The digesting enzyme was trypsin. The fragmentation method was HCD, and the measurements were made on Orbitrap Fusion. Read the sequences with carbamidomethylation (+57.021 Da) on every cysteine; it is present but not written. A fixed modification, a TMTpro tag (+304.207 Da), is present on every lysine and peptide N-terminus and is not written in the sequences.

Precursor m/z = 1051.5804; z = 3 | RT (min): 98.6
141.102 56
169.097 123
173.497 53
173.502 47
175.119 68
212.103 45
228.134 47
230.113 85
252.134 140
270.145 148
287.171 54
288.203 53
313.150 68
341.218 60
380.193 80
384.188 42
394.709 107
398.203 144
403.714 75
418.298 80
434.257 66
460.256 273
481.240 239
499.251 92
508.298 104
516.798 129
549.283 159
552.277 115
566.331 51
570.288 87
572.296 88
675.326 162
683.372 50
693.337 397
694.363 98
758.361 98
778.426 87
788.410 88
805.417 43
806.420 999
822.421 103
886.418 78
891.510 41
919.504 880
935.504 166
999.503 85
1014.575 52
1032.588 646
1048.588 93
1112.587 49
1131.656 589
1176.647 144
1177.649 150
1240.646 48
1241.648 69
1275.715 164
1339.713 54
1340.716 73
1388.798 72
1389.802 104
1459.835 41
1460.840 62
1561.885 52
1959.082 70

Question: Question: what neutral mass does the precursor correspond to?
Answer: Applying (m/z − 1.00728) × 3 yields 3151.719 Da.

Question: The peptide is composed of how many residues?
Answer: Number of residues: 26.

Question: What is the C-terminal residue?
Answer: Arginine, written R.

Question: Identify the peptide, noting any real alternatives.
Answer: EDGSIIIVPATQTAIVQLLQGEHM[Oxidation]LR
ID confidence: almost certain, 99%

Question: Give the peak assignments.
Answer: 175.119 = y1 +R; 288.203 = y2 +L; 572.296 = y4 +HM[Oxidation]; 758.361 = y6 +GE; 886.418 = y7 +Q; 999.503 = y8 +L; 1112.587 = y9 +L; 1240.646 = y10 +Q; 1339.713 = y11 +V; 434.257 = b1 +E; 549.283 = b2 +D; 693.337 = b4 +GS; 806.420 = b5 +I; 919.504 = b6 +I; 1032.588 = b7 +I; 1131.656 = b8 +V; 508.298 = y4-CH4SO; 694.363 = y6-CH4SO; 822.421 = y7-CH4SO; 935.504 = y8-CH4SO; 1048.588 = y9-CH4SO; 1176.647 = y10-CH4SO; 1275.715 = y11-CH4SO; 1388.798 = y12-CH4SO; 1459.835 = y13-CH4SO; 675.326 = b4-H2O; 788.410 = b5-H2O; 1014.575 = b7-H2O; 778.426 = a5; 891.510 = a6; 141.102 = internal PA-CO; 169.097 = internal PA; 212.103 = internal TQ-H2O; 228.134 = internal VQ; 230.113 = internal TQ; 252.134 = internal PAT-H2O; 270.145 = internal PAT; 341.218 = internal IVQ; 398.203 = internal PATQ; 499.251 = internal PATQT; 570.288 = internal PATQTA; 1177.649 = y10-CH4SO isotope; 1241.648 = y10 isotope; 1340.716 = y11 isotope; 1389.802 = y12-CH4SO isotope; 1460.840 = y13-CH4SO isotope

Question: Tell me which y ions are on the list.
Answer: y1, y2, y4, y6, y7, y8, y9, y10 and y11.

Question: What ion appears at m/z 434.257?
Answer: That peak, m/z 434.257, is b1: the first residue (E), charge 1+.

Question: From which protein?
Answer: WD repeat-containing protein 7 (Wdr7, Q9ERH3), residues 426 to 451.